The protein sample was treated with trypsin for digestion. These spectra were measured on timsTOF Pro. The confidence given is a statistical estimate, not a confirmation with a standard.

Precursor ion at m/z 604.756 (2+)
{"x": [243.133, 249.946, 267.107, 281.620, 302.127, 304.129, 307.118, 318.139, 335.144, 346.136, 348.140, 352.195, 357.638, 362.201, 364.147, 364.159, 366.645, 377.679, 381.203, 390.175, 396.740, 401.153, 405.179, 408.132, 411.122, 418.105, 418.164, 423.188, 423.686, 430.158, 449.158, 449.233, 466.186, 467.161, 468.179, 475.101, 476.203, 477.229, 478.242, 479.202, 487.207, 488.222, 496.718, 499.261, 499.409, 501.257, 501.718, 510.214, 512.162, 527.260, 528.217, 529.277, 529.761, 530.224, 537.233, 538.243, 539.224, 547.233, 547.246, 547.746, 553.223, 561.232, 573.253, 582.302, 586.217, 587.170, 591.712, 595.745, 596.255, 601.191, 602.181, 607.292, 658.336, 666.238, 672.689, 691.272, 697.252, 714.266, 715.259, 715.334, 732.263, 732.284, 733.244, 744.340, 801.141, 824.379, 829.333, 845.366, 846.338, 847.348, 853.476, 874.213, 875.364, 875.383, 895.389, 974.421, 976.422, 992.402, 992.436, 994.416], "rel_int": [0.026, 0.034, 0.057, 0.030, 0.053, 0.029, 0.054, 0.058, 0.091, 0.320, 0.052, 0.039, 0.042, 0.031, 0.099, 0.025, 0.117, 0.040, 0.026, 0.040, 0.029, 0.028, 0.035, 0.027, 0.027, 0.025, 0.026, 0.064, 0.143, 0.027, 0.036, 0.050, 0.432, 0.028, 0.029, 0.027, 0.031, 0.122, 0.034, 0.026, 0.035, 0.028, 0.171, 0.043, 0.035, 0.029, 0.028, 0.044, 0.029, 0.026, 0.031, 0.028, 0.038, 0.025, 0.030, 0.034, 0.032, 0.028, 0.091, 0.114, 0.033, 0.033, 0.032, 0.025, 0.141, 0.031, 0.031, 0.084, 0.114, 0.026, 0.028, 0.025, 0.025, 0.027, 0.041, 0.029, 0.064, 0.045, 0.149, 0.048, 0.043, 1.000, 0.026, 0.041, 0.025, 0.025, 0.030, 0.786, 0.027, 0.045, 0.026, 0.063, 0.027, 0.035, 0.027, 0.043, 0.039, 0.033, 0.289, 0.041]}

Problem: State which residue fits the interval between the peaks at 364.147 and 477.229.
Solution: For a gap of 113.082, the match is leucine or isoleucine (L/I), with residue mass 113.084.

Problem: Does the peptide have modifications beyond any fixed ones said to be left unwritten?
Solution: Yes, as follows: carbamidomethylation on C8.

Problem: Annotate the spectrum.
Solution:
y2: 335.144
y3: 466.186
y4²⁺: 302.127
y5: 732.284
y5²⁺: 366.645
y6: 845.366
y6²⁺: 423.188
y7: 992.436
y7²⁺: 496.718
y8²⁺: 547.246
b3: 364.147
b4: 477.229
y3-NH3: 449.158
y4-NH3: 586.217
y5-H2O: 714.266
y5-NH3: 715.259
y5-H2O²⁺: 357.638
y7-H2O: 974.421
y8-H2O²⁺: 538.243
b3-H2O: 346.136
a4: 449.233
prec-H2O²⁺: 595.745
LE internal: 243.133
EH internal: 267.107
TFL internal: 362.201
y8²⁺+i: 547.746

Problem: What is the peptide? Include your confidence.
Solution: DTFLEHMC[Carbamidomethyl]R (99%)

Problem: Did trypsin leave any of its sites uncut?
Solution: Zero missed sites.

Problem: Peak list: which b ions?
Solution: b3 and b4.

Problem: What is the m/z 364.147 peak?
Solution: Peak m/z 364.147 -> b3: the first 3 residues (DTF), charge 1+.